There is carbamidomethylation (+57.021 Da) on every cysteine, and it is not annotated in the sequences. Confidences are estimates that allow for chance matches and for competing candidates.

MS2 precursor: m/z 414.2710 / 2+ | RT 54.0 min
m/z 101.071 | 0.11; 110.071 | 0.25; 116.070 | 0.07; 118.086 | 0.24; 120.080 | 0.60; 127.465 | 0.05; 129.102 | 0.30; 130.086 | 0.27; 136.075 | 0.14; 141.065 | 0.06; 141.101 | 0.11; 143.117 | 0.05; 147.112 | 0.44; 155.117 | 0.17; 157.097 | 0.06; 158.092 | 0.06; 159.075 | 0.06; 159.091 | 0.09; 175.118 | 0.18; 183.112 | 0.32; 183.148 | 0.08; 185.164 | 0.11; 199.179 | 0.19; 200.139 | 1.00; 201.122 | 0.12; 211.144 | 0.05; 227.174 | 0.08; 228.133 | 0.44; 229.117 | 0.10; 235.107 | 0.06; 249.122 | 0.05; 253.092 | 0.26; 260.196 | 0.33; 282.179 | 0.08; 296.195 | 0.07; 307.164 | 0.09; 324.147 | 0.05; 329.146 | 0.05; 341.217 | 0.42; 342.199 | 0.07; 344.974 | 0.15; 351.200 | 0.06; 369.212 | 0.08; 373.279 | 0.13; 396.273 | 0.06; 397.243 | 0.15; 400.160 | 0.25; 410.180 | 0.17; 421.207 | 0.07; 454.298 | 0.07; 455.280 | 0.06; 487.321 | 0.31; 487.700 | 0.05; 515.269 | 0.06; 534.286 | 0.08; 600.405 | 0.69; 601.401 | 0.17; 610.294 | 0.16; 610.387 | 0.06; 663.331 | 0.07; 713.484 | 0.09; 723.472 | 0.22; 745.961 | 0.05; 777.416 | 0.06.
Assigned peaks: 147.112 -> y1 +K | 260.196 -> y2 +L | 373.279 -> y3 +L | 487.321 -> y4 +N | 600.405 -> y5 +L | 713.484 -> y6 +L | 228.133 -> b2 +NL | 341.217 -> b3 +L | 129.102 -> y1-H2O | 130.086 -> y1-NH3 | 200.139 -> a2 | 454.298 -> int LLNL
Suggested sequence: NLLNLLK (99%)
Modified residues: none
Precursor error: -0.2 ppm
Bond coverage: 6 of 6
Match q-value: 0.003

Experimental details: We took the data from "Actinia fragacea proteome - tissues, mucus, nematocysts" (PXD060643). The origin of the sample is Actinia fragacea. Conditions of this sample: extract: SDT buffer protein extract, trypsin digest. Digested with trypsin. Instrument | Q Exactive HF.